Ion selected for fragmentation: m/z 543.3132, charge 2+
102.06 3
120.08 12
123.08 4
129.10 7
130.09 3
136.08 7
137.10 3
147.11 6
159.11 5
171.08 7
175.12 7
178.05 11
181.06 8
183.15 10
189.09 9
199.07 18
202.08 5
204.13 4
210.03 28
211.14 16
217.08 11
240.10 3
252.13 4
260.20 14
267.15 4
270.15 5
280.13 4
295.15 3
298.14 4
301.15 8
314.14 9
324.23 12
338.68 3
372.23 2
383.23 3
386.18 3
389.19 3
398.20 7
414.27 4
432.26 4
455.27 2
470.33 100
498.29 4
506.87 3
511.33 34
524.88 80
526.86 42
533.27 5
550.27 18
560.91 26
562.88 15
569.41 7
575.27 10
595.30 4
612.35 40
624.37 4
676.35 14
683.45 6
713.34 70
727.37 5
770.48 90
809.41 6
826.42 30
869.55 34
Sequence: [Acetyl]-SSVSNVPILK
Probability correct: 0.80
Could also be: none of these, probability 0.20
Labelled peaks:
  102.06 a1+
  129.10 y1-H2O+
  130.09 y1-NH3+
  147.11 y1+
  183.15 PI-CO internal
  189.09 a2+
  199.07 b2-H2O+
  202.08 SN internal
  211.14 PI internal
  217.08 b2+
  260.20 y2+
  298.14 b3-H2O+
  301.15 VSN internal
  324.23 PIL internal
  398.20 SNVP internal
  470.33 y4+
  569.41 y5+
  683.45 y6+
  770.48 y7+
  809.41 b8-NH3+
  869.55 y8+

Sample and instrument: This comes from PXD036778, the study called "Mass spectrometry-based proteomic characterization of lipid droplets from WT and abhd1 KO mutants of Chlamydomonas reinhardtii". Source organism: Chlamydomonas reinhardtii. Experimental condition: material: isolated lipid droplets; treatment: nitrogen starvation; genotype: wild type. Proteolysis: trypsin. Mass spectrometer used: Q Exactive HF.